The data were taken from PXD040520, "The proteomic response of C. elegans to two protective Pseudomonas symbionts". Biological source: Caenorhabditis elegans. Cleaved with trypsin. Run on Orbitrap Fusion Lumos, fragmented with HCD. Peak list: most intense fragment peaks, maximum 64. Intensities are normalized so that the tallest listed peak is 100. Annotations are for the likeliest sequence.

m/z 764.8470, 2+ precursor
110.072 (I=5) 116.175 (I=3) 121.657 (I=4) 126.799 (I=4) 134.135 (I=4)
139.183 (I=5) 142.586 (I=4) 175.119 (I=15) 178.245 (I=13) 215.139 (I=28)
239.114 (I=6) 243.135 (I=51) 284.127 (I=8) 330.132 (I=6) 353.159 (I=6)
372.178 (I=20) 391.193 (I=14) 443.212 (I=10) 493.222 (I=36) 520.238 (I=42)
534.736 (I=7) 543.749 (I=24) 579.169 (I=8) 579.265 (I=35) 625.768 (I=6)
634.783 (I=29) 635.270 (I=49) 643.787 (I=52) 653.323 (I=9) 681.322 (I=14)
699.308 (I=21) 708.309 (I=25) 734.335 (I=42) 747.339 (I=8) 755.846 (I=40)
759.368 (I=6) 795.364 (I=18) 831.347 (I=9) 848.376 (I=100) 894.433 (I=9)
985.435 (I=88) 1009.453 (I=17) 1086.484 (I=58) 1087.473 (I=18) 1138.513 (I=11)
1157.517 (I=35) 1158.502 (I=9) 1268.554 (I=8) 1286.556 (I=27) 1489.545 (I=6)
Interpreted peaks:
110.072,immonium H
175.119,y1
215.139,a2
239.114,TH internal
243.135,b2
330.132,EEA internal
353.159,THN internal
372.178,b3
391.193,y3
443.212,b4
493.222,y8++
520.238,y4
534.736,y9-H2O++
543.749,y9++
579.265,y10++
634.783,y11-H2O++
635.270,y5
643.787,y11++
653.323,a6
681.322,b6
699.308,y12-H2O++
708.309,y12++
734.335,y6
755.846,precursor-H2O++
795.364,b7
831.347,y7-NH3
848.376,y7
894.433,b8
985.435,y8
1009.453,b9
1086.484,y9
1138.513,b10
1157.517,y10
1268.554,y11-H2O
1286.556,y11
Peptide: LEEATHNVDESER
Reliability: very strong
Modified residues: none
Formula: C61H97N19O27
Calculated monoisotopic mass: 1527.6801 Da
Error: -0.4 ppm
Cleavages seen: 11 of 12
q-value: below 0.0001
From protein: Tropomyosin isoforms a/b/d/f (lev-11, Q22866)
Organism: Caenorhabditis elegans
Precursor neutral mass: 1527.679 Da
Order taken from the database: S11-E12